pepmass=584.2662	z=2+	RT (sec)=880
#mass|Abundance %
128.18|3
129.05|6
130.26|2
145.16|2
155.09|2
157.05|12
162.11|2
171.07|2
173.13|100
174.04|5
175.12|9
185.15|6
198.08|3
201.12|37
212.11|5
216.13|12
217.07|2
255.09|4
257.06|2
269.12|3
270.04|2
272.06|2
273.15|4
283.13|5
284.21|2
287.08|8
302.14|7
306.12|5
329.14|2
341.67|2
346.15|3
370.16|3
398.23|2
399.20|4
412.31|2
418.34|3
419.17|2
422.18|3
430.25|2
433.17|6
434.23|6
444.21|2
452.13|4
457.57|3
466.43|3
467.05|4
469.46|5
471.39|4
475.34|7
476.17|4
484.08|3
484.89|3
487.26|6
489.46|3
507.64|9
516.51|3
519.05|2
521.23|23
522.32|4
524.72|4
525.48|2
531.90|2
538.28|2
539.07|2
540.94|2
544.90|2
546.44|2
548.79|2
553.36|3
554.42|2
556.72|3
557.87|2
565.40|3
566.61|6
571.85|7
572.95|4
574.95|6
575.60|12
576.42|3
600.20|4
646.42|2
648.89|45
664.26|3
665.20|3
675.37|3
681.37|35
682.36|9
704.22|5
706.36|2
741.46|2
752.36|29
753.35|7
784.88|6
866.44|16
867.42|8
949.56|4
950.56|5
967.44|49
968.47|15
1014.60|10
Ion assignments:
mz,ion
157.05,y1-H2O+
173.13,a2+
175.12,y1+
201.12,b2+
302.14,b3+
306.12,y2+
398.23,b4-H2O+
399.20,b4-NH3+
434.23,y3+
487.26,b5+
521.23,y4+
522.32,y4+ 13C
575.60,precursor-H2O++
664.26,y5-NH3+
681.37,y5+
682.36,y5+ 13C
752.36,y6+
753.35,y6+ 13C
866.44,y7+
867.42,y7+ 13C
967.44,y8+
968.47,y8+ 13C
Rank 1: TVTNAC[Carbamidomethyl]SQMR - 99%
Modified residues: carbamidomethylation on C6; Molecular formula: C44H78N16O17S2; Precursor mass error: +0.5 ppm; Cleavages seen: 8 of 9; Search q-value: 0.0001; Order not fixed by the main ion series: T1-V2

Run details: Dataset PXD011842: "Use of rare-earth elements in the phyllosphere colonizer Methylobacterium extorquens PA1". Organism(s): Methylorubrum extorquens PA1. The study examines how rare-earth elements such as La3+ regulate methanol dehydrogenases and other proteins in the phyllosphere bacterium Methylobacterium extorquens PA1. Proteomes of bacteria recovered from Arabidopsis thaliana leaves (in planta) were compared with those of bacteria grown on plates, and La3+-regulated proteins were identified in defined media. Sample details: strain: PA1; material: bacterial cells; setting: in planta (Arabidopsis thaliana phyllosphere). Cleavage enzyme: trypsin. MS instrument: Orbitrap Fusion | fragmentation: HCD. Fragment m/z values are accurate only to about 0.5.